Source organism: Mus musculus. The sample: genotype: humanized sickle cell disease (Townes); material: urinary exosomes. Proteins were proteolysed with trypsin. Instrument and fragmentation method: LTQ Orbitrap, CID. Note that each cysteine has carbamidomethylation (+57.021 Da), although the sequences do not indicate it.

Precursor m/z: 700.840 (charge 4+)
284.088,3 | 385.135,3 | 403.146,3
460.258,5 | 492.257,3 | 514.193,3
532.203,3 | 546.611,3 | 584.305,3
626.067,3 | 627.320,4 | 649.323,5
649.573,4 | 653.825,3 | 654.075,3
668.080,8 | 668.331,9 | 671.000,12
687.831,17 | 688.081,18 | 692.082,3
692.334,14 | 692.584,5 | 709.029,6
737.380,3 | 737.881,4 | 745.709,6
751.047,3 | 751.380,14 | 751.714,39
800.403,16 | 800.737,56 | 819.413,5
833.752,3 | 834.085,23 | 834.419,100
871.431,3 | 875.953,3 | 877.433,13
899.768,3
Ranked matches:
1) DGETFQLMELYGREPDLSSDIKEK (confidence 0.60)
Explained peaks: b3-H2O (284.088), b4-H2O (385.135), b4 (403.146), y8 2+ (460.258), b5-H2O (532.203), y13 2+ (737.380), y13 2+ isotope (737.881), y19 3+ (751.047), y21 3+ (833.752)